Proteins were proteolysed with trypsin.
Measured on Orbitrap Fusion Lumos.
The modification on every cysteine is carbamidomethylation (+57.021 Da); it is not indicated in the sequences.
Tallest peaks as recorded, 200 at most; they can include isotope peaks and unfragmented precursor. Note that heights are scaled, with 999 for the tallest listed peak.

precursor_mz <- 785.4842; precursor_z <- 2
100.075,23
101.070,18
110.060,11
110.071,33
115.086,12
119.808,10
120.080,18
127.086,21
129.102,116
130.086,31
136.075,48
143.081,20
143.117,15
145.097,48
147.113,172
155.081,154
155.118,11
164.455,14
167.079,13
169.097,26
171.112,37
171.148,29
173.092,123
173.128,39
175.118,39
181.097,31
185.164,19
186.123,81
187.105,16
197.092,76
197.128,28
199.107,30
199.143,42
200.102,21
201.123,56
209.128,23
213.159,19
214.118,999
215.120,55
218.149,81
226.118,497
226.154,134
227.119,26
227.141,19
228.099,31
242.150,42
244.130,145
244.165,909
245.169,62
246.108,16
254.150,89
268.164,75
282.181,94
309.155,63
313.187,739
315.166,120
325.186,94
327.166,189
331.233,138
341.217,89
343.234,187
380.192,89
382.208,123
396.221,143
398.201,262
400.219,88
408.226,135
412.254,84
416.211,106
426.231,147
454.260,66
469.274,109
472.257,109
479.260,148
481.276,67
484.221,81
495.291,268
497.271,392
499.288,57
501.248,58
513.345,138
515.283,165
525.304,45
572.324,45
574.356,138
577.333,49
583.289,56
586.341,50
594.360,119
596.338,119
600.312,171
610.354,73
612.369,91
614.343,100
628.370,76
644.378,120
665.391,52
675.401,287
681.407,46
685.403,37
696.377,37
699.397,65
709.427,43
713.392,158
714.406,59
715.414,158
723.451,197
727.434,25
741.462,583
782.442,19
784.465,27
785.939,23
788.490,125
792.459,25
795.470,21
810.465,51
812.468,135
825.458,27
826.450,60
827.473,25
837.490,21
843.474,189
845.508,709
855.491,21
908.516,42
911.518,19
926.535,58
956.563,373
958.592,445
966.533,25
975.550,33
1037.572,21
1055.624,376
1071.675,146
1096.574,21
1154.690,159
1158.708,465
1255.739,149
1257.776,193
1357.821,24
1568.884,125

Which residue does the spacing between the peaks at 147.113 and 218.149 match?
Taking the difference yields 71.036, in agreement with alanine (A), residue mass 71.037.

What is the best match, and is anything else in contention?
VNVVSILGITGSVLAK [confident, 99%]

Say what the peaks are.
y1-18 at 129.102 | y1-17 at 130.086 | y1 at 147.113 | a2 at 186.123 | b2-17 at 197.092 | y2-17 at 201.123 | b2 at 214.118 | b2 isotope at 215.120 | y2 at 218.149 | int GSV-18 at 226.118 | int GSV-18 isotope at 227.119 | int TGS-18 at 228.099 | int GSV at 244.130 | int TGS at 246.108 | b3 at 313.187 | y3 at 331.233 | int NVVS at 400.219 | b4 at 412.254 | b5-18 at 481.276 | b5 at 499.288 | y6 at 574.356 | b6-18 at 594.360 | b6 at 612.369 | y7 at 675.401 | y15-17^2+ at 727.434 | y8 at 788.490 | y9 at 845.508 | y10 at 958.592 | y11 at 1071.675 | y12 at 1158.708 | y13 at 1257.776

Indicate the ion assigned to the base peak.
m/z 214.118: b2, the first 2 residues (VN), charge 1+.

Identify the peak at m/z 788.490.
mz=788.490; ion=y8; description=the last 8 residues (ITGSVLAK), charge 1+

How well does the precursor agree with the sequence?
+2.4 ppm, based on a calculated m/z of 785.4823.